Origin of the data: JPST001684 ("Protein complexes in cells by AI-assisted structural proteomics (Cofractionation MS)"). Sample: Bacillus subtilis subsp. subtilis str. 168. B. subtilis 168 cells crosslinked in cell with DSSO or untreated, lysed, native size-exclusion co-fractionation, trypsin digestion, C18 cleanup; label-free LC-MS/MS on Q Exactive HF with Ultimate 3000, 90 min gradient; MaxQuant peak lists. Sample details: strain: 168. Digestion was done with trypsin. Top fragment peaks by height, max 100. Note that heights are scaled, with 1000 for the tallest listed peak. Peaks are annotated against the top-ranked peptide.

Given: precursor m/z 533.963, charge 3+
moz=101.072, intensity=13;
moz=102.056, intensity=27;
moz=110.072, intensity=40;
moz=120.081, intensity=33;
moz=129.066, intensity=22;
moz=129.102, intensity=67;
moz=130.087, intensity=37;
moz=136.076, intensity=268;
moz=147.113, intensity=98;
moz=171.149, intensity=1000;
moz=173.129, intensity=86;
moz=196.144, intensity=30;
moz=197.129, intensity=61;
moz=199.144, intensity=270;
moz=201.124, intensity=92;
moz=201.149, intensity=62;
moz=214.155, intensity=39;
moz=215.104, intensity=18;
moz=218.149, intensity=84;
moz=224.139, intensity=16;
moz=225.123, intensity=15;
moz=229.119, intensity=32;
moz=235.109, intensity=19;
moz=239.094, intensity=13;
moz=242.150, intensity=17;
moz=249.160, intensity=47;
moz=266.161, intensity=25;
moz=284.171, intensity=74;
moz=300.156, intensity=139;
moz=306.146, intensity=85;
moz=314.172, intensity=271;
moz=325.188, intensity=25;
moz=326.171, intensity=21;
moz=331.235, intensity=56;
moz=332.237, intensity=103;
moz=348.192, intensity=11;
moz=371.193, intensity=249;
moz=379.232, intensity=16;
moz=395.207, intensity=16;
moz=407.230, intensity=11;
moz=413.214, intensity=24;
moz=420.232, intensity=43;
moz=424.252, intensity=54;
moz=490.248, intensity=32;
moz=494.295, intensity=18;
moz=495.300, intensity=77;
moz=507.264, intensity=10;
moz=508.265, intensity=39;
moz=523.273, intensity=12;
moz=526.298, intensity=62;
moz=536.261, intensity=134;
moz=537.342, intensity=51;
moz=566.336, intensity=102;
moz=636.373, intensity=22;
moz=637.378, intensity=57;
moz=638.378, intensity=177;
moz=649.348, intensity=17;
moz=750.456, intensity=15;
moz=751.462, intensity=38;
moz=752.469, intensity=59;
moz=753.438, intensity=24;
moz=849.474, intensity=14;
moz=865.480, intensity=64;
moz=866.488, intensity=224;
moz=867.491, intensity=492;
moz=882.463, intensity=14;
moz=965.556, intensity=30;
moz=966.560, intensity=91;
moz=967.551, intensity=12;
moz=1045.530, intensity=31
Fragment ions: a1 = 101.072, imm. E = 102.056, imm. H = 110.072, y1-H2O = 129.102, y1-NH3 = 130.087, imm. Y = 136.076, y1 = 147.113, a2 = 214.155, b2-H2O = 224.139, b2-NH3 = 225.123, b2 = 242.150, y2-H2O = 266.161, y2 = 284.171, b3-H2O = 325.188, b3-NH3 = 326.171, y3-H2O = 395.207, y3 = 413.214, b4-H2O = 424.252, y8++ = 523.273, y4 = 526.298, b5-H2O = 537.342, y7 = 882.463, y8 = 1045.530
ID: QLTVLYENILEHK
P(correct): 0.99
Lower-ranked matches: none
Elemental formula: C73H118N18O22; Matched intensity: 19%; Bond coverage: 7 of 12; Protein: Uncharacterized HTH-type transcriptional regulator YuxN (yuxN, P40950); Residues: 83-95; Stretches of unproven order: Q1-L2, T3-L5, E7-I9